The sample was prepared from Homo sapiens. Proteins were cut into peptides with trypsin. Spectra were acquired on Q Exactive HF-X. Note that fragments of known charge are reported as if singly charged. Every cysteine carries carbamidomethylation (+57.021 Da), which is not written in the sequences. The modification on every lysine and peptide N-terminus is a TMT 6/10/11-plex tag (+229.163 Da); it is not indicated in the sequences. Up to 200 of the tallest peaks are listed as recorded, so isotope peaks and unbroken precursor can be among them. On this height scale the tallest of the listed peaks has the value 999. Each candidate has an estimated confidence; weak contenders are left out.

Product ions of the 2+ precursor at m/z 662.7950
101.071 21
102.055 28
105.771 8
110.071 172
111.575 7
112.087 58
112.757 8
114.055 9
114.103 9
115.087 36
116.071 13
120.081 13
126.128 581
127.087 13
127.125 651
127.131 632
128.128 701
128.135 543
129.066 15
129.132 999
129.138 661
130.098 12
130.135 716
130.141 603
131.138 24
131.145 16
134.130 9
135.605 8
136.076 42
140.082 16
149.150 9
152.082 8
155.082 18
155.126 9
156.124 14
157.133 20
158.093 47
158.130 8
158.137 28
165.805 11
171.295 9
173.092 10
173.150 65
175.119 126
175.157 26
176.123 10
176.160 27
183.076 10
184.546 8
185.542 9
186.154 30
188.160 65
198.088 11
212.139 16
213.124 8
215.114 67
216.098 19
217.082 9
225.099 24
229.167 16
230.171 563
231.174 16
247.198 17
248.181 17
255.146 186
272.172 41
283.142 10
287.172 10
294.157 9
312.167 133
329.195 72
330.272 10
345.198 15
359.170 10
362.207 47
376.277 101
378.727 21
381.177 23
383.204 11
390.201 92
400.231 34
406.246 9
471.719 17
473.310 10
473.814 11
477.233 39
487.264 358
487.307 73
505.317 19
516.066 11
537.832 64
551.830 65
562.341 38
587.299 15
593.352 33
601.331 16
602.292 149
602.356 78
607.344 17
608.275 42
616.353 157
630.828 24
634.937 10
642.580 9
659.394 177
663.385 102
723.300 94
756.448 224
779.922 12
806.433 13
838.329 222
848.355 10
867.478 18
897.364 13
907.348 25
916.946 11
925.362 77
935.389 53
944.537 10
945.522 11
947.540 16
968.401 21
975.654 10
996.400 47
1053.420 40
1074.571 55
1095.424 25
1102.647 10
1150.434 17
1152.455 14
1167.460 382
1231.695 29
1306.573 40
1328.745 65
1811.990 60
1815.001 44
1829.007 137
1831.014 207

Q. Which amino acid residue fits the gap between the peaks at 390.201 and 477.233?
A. Between the peaks lies a gap of 87.032, matching serine (S), for which the residue mass is 87.032.

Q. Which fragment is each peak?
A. 112.09 R-NH3 immonium | 126.13 tag reporter | 127.13 tag reporter | 127.13 tag reporter | 128.13 tag reporter | 128.14 tag reporter | 129.13 tag reporter | 129.14 tag reporter | 130.14 tag reporter | 130.14 tag reporter | 131.14 tag reporter | 131.15 tag reporter | 158.09 y1-NH3+ | 175.12 y1+ | 176.12 y1+ 13C | 198.09 internal SAG-H2O | 216.10 internal SAG | 230.17 whole tag | 231.17 whole tag 13C | 255.15 y2-NH3+ | 272.17 y2+ | 312.17 y3-NH3+ | 329.20 y3+ | 362.21 a1+ | 383.20 y4-NH3+ | 390.20 b1+ | 400.23 y4+ | 477.23 b2+ | 487.26 y5+ | 602.29 y6+ | 608.28 b3+ | 723.30 b4+ | 838.33 b5+ | 848.36 y8+ | 897.36 a6+ | 907.35 b6-H2O+ | 925.36 b6+ | 935.39 y9+ | 968.40 a7+ | 996.40 b7+ | 1053.42 b8+

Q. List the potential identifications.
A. CSMDDSAGPR, 0.99

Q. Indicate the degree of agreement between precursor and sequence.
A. +0.3 ppm, based on a calculated m/z of 662.7948.

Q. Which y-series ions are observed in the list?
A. y1, y2, y3, y4, y5, y6, y8 and y9.

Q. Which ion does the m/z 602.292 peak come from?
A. The peak at m/z 602.292 is the ion y6+, which here means the last 6 residues (DSAGPR), charge 1+.